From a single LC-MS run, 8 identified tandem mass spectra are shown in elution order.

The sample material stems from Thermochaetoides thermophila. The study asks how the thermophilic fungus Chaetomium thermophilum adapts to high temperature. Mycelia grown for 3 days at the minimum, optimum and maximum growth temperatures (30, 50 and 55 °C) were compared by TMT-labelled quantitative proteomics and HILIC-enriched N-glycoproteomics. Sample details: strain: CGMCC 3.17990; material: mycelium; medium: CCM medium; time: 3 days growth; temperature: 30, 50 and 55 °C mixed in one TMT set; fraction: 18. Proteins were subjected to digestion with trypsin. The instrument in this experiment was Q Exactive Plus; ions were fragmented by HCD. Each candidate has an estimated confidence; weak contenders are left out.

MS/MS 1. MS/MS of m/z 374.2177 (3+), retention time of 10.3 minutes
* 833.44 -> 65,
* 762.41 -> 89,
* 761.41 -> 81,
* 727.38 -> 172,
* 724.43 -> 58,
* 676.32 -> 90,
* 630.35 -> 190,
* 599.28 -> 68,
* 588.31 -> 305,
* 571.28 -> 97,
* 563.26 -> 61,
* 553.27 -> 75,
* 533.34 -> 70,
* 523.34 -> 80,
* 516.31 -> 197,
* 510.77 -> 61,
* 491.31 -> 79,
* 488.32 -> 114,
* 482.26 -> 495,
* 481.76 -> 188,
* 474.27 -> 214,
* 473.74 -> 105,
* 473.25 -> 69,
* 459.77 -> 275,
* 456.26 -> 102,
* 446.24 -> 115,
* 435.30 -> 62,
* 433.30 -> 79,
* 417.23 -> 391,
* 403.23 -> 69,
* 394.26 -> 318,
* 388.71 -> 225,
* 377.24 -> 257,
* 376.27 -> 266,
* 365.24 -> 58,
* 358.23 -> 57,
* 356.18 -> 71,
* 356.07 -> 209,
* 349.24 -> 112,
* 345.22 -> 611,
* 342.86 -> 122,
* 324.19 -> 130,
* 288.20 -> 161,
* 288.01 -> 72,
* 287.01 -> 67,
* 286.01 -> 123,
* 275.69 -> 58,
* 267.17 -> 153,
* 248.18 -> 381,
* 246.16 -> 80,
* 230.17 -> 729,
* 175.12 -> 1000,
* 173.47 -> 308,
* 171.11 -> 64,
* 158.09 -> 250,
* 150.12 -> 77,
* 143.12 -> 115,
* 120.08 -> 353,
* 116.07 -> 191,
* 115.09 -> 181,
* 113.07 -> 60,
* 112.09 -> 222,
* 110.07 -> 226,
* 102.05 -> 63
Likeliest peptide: [TMT6plex]-FRNEGIR (99%)
Modified residues: a TMT 6/10/11-plex tag on the N-terminus
Share of listed intensity explained: 54%
Backbone bonds with an ion: 6 of 6
Taxon: Chaetomium thermophilum
Observed mass: 1119.631 Da
Interpreted peaks:
imm E 102.05
imm R-NH3 112.09
imm F 120.08
GI-CO internal 143.12
y1-NH3 158.09
GI internal 171.11
y1 175.12
whole tag 230.17
b2++ 267.17
y2 288.20
b3++ 324.19
y3 345.22
a1 349.24
b1 377.24
b4++ 388.71
b5++ 417.23
y4-H2O 456.26
y4 474.27
b2-NH3 516.31
b2 533.34
y5-NH3 571.28
y5 588.31
b3-NH3 630.35
y6-NH3 727.38
b5 833.44

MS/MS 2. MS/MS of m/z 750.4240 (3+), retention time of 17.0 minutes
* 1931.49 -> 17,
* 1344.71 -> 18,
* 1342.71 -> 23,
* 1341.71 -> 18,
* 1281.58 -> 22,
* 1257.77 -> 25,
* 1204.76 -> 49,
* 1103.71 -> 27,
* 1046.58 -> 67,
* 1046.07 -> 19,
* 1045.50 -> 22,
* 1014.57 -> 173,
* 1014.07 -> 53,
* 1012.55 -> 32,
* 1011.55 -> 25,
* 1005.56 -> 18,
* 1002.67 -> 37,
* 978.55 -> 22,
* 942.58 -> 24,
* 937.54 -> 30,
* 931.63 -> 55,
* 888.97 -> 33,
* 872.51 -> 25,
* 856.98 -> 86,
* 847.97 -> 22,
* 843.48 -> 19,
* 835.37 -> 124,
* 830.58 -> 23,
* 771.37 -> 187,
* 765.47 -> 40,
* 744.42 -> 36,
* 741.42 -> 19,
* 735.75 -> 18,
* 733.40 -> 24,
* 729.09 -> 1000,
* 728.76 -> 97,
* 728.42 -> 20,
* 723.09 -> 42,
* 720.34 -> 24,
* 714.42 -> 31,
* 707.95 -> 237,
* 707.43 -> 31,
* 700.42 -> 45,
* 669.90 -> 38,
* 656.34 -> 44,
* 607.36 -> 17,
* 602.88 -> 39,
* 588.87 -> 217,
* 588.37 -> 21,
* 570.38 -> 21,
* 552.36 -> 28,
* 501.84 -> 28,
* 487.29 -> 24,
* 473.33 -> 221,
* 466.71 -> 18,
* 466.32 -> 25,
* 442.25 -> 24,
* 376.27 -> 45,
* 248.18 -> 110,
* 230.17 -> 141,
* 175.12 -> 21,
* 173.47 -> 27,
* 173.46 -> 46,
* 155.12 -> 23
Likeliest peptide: [TMT6plex]-M[Oxidation]EVDDPITTATK[TMT6plex]PK[TMT6plex] (99%)
Modified residues: a TMT 6/10/11-plex tag on the N-terminus, oxidation on M1, a TMT 6/10/11-plex tag on K12 and a TMT 6/10/11-plex tag on K14
Share of listed intensity explained: 61%
Backbone bonds with an ion: 10 of 13
Taxon: Chaetomium thermophilum
Observed mass: 2248.250 Da
Interpreted peaks:
whole tag 230.17
y1 376.27
b2-CH4SO 442.25
y4++ 466.32
y2 473.33
y5++ 501.84
y6++ 552.36
y7++ 602.88
b4-CH4SO 656.34
y9++ 707.95
b4 720.34
parent-CH4SO+++ 729.09
parent-H2O+++ 744.42
y10++ 765.47
b5-CH4SO 771.37
y3 830.58
b5 835.37
y12++ 872.51
b12++ 888.97
y4 931.63
y5 1002.67
b7 1045.50
y6 1103.71
y7 1204.76

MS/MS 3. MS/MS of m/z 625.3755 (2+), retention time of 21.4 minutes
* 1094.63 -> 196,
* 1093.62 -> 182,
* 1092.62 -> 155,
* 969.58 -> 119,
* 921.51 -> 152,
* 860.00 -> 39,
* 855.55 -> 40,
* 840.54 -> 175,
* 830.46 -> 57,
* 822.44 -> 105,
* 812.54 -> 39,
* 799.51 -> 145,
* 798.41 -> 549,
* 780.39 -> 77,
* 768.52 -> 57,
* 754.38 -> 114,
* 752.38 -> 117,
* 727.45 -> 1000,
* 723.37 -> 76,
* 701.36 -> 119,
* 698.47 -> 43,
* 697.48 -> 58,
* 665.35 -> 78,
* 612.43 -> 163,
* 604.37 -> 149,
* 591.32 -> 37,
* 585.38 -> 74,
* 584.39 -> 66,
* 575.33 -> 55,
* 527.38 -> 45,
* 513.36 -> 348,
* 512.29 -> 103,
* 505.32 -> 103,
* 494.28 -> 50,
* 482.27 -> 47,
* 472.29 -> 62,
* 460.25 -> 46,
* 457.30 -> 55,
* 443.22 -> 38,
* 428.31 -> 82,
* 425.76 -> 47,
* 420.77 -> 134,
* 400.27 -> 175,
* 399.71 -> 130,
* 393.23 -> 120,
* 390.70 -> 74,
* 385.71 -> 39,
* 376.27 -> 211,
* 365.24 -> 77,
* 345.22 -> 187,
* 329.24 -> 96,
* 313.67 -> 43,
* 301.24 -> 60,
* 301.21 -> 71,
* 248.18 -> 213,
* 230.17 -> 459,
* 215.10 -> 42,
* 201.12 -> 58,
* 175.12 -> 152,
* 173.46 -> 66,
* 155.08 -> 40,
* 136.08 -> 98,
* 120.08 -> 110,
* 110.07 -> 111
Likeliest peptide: [TMT6plex]-VVVGIASYGR (90%)
Modified residues: a TMT 6/10/11-plex tag on the N-terminus
Share of listed intensity explained: 19%
Backbone bonds with an ion: 8 of 9
Taxon: Chaetomium thermophilum
Observed mass: 1248.736 Da
Interpreted peaks:
imm Y 136.08
y1 175.12
whole tag 230.17
a1 301.24
b1 329.24
b2 428.31
b3 527.38
b4 584.39
b5 697.48
y7 723.37
b6 768.52
y8 822.44
b7 855.55
y9 921.51

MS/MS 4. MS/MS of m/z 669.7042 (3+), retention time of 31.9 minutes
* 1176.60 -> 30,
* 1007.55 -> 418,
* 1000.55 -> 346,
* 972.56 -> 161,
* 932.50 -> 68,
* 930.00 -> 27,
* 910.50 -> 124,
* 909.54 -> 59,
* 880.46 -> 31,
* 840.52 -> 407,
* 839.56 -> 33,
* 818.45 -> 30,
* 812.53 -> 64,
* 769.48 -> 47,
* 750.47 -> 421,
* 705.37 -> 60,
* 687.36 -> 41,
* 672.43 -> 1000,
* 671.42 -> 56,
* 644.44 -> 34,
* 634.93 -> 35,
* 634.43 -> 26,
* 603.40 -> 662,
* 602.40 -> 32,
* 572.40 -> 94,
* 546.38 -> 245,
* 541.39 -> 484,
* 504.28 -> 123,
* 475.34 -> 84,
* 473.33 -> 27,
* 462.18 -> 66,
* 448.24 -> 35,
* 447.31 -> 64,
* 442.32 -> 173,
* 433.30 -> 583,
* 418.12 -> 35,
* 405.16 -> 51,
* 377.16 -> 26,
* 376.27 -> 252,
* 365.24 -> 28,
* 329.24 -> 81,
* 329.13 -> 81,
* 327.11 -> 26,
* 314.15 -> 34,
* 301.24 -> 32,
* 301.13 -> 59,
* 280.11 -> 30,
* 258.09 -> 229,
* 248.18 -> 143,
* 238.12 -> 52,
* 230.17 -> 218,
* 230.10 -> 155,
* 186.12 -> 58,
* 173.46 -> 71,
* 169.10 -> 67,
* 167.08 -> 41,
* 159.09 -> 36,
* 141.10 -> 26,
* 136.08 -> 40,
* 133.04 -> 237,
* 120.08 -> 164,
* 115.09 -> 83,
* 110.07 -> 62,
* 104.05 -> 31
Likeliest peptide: [TMT6plex]-VLVMPAC[Carbamidomethyl]PC[Carbamidomethyl]FGLGK[TMT6plex] (99%)
Modified residues: a TMT 6/10/11-plex tag on the N-terminus, carbamidomethylation on C7, carbamidomethylation on C9 and a TMT 6/10/11-plex tag on K14
Share of listed intensity explained: 81%
Backbone bonds with an ion: 13 of 13
Taxon: Chaetomium thermophilum
Observed mass: 2006.091 Da
Interpreted peaks:
imm M 104.05
imm F 120.08
imm C(cam) 133.04
PA-CO internal 141.10
PA internal 169.10
C[Carbamidomethyl]P-CO internal 230.10
whole tag 230.17
C[Carbamidomethyl]P internal 258.09
a1 301.24
PAC[Carbamidomethyl] internal 329.13
b1 329.24
y1 376.27
PC[Carbamidomethyl]F internal 405.16
C[Carbamidomethyl]PC[Carbamidomethyl] internal 418.12
y2 433.30
b2 442.32
PC[Carbamidomethyl]FG internal 462.18
y7++ 504.28
b3 541.39
y3 546.38
y4 603.40
a4 644.44
b4 672.43
y5 750.47
b5 769.48
a6 812.53
b6 840.52
y6 910.50
a7 972.56
b7 1000.55
y7 1007.55

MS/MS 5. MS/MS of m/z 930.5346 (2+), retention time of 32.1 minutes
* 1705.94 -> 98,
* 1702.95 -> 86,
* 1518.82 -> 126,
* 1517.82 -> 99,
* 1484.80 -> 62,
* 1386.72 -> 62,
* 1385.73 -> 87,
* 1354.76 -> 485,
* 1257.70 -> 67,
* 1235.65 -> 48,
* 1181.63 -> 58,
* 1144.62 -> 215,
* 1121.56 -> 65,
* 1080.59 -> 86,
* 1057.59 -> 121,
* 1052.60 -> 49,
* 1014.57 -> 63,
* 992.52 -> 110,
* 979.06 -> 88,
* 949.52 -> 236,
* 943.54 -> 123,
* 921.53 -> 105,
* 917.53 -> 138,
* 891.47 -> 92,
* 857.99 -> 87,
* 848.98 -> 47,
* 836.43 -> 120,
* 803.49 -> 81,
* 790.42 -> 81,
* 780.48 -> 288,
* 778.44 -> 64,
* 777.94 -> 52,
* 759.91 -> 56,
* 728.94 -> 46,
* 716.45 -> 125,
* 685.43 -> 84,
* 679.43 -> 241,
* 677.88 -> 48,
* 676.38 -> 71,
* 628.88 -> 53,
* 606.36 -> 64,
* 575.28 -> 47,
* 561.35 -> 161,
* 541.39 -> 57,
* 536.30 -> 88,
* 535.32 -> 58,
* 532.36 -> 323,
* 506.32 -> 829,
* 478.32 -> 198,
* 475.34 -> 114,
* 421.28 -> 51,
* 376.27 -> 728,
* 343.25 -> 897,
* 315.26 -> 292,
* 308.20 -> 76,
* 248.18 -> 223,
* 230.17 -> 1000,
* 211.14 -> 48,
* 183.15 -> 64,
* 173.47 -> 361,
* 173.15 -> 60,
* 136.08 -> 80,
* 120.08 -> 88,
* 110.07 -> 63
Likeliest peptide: [TMT6plex]-LYPLSNYTFGVK[TMT6plex] (99%)
Modified residues: a TMT 6/10/11-plex tag on the N-terminus and a TMT 6/10/11-plex tag on K12
Share of listed intensity explained: 71%
Backbone bonds with an ion: 11 of 11
Taxon: Chaetomium thermophilum
Observed mass: 1859.055 Da
Interpreted peaks:
imm F 120.08
imm Y 136.08
PL-CO internal 183.15
PL internal 211.14
whole tag 230.17
a1 315.26
b1 343.25
y1 376.27
y2 475.34
a2 478.32
b2 506.32
y3 532.36
PLSNY internal 575.28
y10++ 677.88
y4 679.43
b4 716.45
y5 780.48
b5 803.49
b6 917.53
parent-H2O++ 921.53
y6 943.54
a7 1052.60
y7 1057.59
b7 1080.59
y8 1144.62
b8 1181.63
y9 1257.70
y10 1354.76
b10 1385.73
b11 1484.80
y11 1517.82
y11 13C 1518.82

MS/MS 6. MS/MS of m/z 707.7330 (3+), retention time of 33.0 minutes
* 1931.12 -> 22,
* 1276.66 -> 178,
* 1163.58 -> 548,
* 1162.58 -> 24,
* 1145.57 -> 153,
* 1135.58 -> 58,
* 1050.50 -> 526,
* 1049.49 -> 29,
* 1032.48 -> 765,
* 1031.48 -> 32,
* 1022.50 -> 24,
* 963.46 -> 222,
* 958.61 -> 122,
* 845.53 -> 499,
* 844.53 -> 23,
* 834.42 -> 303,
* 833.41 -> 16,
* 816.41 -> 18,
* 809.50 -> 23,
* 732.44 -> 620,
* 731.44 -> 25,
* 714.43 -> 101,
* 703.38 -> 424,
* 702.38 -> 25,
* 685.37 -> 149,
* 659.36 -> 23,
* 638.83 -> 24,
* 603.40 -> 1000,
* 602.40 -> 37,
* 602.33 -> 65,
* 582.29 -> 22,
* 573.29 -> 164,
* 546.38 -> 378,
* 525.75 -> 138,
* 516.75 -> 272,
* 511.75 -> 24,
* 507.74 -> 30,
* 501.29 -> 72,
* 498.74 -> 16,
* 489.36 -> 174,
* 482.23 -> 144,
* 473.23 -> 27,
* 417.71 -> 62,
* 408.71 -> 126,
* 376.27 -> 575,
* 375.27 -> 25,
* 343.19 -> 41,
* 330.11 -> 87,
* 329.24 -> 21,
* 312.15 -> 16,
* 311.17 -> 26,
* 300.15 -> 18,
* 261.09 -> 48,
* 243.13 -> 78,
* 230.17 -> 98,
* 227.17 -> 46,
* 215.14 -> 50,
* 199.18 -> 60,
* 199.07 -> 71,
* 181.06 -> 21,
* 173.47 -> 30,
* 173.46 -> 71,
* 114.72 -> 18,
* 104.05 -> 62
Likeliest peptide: [TMT6plex]-VGDTTMESLILEGGIK[TMT6plex] (99%)
Modified residues: a TMT 6/10/11-plex tag on the N-terminus and a TMT 6/10/11-plex tag on K16
Share of listed intensity explained: 81%
Backbone bonds with an ion: 14 of 15
Taxon: Chaetomium thermophilum
Observed mass: 2120.177 Da
Interpreted peaks:
imm M 104.05
LI-CO internal 199.18
LE-CO internal 215.14
LI internal 227.17
whole tag 230.17
LE internal 243.13
ME internal 261.09
LEG internal 300.15
b1 329.24
y1 376.27
y2 489.36
b3 501.29
y3 546.38
b4 602.33
y4 603.40
b5-H2O 685.37
b5 703.38
y5-H2O 714.43
y5 732.44
b6-H2O 816.41
b6 834.42
y6 845.53
y7 958.61
b7 963.46
a8 1022.50
b8-H2O 1032.48
b8 1050.50
a9 1135.58
b9-H2O 1145.57
b9 1163.58
b10 1276.66

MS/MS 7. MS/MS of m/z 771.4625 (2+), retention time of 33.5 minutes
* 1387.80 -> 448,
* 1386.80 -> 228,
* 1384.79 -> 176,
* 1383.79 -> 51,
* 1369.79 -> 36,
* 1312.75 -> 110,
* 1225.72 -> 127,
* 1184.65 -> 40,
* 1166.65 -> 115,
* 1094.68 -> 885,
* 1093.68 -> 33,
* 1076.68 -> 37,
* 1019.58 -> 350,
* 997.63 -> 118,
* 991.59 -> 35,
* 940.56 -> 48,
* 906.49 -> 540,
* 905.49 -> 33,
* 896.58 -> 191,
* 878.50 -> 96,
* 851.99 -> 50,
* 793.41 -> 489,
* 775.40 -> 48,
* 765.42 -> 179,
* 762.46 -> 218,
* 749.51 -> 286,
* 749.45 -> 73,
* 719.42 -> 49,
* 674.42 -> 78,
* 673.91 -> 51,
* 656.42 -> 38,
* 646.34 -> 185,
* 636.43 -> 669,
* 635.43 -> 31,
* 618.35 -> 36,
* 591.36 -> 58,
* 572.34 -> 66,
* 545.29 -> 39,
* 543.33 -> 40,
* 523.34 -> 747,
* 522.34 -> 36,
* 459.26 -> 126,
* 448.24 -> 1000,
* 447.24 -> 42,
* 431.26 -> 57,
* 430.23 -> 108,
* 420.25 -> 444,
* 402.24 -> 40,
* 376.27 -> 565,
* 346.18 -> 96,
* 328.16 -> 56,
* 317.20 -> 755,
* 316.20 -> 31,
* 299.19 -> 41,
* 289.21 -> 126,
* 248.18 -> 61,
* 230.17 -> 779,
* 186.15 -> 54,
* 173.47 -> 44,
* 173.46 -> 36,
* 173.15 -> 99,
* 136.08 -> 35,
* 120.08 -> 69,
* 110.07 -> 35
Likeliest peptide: [TMT6plex]-SMPTFIIFK[TMT6plex] (99%)
Modified residues: a TMT 6/10/11-plex tag on the N-terminus and a TMT 6/10/11-plex tag on K9
Share of listed intensity explained: 81%
Backbone bonds with an ion: 8 of 8
Taxon: Chaetomium thermophilum
Observed mass: 1540.910 Da
Interpreted peaks:
imm F 120.08
whole tag 230.17
a1 289.21
b1 317.20
PTF-H2O internal 328.16
PTF internal 346.18
y1 376.27
a2 420.25
b2-H2O 430.23
b2 448.24
PTFI internal 459.26
y2 523.34
b3 545.29
PTFII internal 572.34
a4 618.35
y3 636.43
b4 646.34
y4 749.51
parent-H2O++ 762.46
a5 765.42
b5-H2O 775.40
b5 793.41
a6 878.50
y5 896.58
b6 906.49
a7 991.59
y6 997.63
b7 1019.58
y7-H2O 1076.68
y7 1094.68
b8 1166.65
y8 1225.72

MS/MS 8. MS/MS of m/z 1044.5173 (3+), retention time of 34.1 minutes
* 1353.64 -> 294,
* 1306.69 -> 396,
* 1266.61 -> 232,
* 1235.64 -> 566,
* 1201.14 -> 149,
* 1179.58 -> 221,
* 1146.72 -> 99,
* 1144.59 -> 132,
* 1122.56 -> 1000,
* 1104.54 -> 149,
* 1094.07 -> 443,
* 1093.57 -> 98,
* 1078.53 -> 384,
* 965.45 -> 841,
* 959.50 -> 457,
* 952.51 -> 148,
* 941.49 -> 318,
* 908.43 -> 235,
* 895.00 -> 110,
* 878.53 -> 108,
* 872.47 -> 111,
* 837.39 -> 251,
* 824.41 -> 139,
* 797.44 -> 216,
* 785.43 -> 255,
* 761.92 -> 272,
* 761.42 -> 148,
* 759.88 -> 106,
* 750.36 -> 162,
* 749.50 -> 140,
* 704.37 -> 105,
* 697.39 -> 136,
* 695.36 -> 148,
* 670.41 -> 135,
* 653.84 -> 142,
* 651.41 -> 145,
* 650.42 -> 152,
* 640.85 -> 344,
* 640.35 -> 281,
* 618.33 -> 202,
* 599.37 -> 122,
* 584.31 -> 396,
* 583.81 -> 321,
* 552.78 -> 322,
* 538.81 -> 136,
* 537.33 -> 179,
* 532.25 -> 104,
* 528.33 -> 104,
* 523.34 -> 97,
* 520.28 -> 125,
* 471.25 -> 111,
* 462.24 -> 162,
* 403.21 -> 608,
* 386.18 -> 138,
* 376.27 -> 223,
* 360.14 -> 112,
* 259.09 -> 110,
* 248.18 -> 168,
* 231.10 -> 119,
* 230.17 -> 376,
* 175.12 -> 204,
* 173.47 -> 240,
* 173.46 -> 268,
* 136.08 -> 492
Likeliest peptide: [TMT6plex]-IGQAADSSYIATEELSSTLGASFAEPMR (99%)
Modified residues: a TMT 6/10/11-plex tag on the N-terminus
Share of listed intensity explained: 56%
Backbone bonds with an ion: 20 of 27
Taxon: Chaetomium thermophilum
Observed mass: 3130.530 Da
Interpreted peaks:
imm Y 136.08
y1 175.12
whole tag 230.17
TE internal 231.10
EE internal 259.09
TEE internal 360.14
y3-NH3 386.18
y3 403.21
b3 528.33
y4 532.25
b4 599.37
b5 670.41
y6 750.36
b6 785.43
y7 837.39
b7 872.47
y8 908.43
b8-H2O 941.49
b8 959.50
y9 965.45
y10 1078.53
b9-H2O 1104.54
b9 1122.56
y11 1179.58
b10 1235.64
y12 1266.61
b11 1306.69
y13 1353.64